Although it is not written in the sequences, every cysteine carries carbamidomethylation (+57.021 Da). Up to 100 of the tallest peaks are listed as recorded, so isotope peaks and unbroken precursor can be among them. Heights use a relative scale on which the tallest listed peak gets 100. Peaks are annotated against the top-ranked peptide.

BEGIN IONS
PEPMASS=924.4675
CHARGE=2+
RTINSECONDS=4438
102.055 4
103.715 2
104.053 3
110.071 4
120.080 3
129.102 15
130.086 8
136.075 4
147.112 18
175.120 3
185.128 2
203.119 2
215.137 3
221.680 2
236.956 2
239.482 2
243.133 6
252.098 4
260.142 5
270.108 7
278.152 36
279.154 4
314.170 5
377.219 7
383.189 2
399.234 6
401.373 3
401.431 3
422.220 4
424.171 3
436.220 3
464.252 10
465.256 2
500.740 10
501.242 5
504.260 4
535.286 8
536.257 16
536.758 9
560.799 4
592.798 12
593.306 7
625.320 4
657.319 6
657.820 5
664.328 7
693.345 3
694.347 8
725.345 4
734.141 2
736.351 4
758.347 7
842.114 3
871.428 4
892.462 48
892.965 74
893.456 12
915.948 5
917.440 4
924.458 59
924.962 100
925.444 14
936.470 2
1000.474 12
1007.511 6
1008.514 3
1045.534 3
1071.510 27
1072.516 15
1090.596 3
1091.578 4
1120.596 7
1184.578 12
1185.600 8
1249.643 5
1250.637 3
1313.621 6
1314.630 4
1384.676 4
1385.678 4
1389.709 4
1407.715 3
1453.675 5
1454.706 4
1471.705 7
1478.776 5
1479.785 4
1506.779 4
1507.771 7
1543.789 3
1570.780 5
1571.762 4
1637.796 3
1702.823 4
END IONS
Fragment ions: 147.112 -> y1; 278.152 -> y2; 377.219 -> y3; 464.252 -> y4; 535.286 -> y5; 664.328 -> y6; 725.345 -> y13^2; 243.133 -> b2; 399.234 -> b3; 758.347 -> b6; 871.428 -> b7; 1000.474 -> b8; 500.740 -> b8^2; 1071.510 -> b9; 536.257 -> b9^2; 1184.578 -> b10; 592.798 -> b10^2; 1313.621 -> b11; 657.319 -> b11^2; 1384.676 -> b12; 1471.705 -> b13; 736.351 -> b13^2; 1570.780 -> b14; 129.102 -> y1-H2O; 130.086 -> y1-NH3; 260.142 -> y2-H2O; 1385.678 -> y13-CH4SO; 693.345 -> y13-CH4SO^2; 625.320 -> b5-H2O; 694.347 -> b6-CH4SO; 936.470 -> b8-CH4SO; 1007.511 -> b9-CH4SO; 1120.596 -> b10-CH4SO; 1249.643 -> b11-CH4SO; 1407.715 -> b13-CH4SO; 1453.675 -> b13-H2O; 1506.779 -> b14-CH4SO; 1637.796 -> b15-CH4SO; 102.055 -> a1; 215.137 -> a2; 892.462 -> parent-CH4SO^2; 915.948 -> parent-NH3^2; 924.458 -> parent^2; 185.128 -> int. AI; 314.170 -> int. IEA; 104.053 -> immonium M; 279.154 -> y2+i; 465.256 -> y4+i; 501.242 -> b8^2+i; 536.758 -> b9^2+i; 593.306 -> b10^2+i; 657.820 -> b11^2+i; 892.965 -> parent-CH4SO^2+i; 893.456 -> parent-CH4SO^2+2i; 924.962 -> parent^2+i; 1008.514 -> b9-CH4SO+i; 1072.516 -> b9+i; 1185.600 -> b10+i; 1250.637 -> b11-CH4SO+i; 1314.630 -> b11+i; 1507.771 -> b14-CH4SO+i; 1571.762 -> b14+i
Best candidate: T[+27.9949]IRPM[+15.9949]DIEAIEASVMK
P(correct): 65%
Runners-up: [+27.9949]-TIRPM[+15.9949]DIEAIEASVMK, probability 10%

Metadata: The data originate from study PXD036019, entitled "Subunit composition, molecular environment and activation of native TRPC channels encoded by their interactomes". Species in the dataset: Mus musculus and Rattus norvegicus. Sample details: material: brain plasma membrane-enriched fraction; genotype: TRPC1 knockout; treatment: affinity purification with anti-TRPC1 antibodies (1A+1B); extract: solubilised in ComplexioLyte CL-91. The peptides result from digestion with trypsin.